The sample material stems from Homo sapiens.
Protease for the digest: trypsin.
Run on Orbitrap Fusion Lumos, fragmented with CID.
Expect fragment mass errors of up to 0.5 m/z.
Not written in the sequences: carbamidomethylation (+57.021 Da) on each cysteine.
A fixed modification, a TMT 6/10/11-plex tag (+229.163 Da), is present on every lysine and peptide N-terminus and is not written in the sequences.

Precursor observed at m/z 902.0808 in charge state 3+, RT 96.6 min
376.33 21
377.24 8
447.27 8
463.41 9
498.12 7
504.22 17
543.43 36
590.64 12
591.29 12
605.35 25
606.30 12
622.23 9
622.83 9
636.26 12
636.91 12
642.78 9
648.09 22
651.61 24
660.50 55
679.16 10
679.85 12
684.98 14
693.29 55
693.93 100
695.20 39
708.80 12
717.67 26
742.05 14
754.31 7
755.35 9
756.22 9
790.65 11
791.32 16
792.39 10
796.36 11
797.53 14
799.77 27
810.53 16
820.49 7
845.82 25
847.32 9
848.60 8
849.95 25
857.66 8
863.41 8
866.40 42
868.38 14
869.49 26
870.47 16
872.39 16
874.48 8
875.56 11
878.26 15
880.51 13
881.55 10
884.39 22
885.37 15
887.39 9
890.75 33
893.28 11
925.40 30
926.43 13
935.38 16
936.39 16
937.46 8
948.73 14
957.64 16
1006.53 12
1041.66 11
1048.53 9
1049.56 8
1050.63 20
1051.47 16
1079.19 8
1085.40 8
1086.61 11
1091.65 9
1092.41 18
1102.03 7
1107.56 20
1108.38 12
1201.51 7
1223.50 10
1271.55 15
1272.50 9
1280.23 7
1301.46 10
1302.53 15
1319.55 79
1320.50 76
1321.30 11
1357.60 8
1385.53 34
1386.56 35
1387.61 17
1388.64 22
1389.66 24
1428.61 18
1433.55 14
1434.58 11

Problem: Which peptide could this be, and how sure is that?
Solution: HENSVECWNPDTNTWTSLER
Assignment confidence: 0.99

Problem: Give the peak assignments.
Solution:
  463.41 b6²⁺
  504.22 y4
  543.43 b7²⁺
  605.35 y5
  606.30 y5 isotope
  636.26 b8²⁺
  660.50 y11²⁺
  693.29 b9²⁺
  742.05 b10²⁺
  791.32 y6
  792.39 y6 isotope
  796.36 b5
  799.77 b11²⁺
  810.53 y13²⁺
  849.95 b12²⁺
  890.75 y14²⁺
  925.40 b6
  926.43 b6 isotope
  957.64 b14²⁺
  1006.53 y8
  1050.63 b15²⁺
  1085.40 b7
  1107.56 y9
  1108.38 y9 isotope
  1201.51 b18²⁺
  1271.55 b8
  1272.50 b8 isotope
  1319.55 y11
  1320.50 y11 isotope
  1357.60 a9
  1385.53 b9
  1386.56 b9 isotope
  1433.55 y12
  1434.58 y12 isotope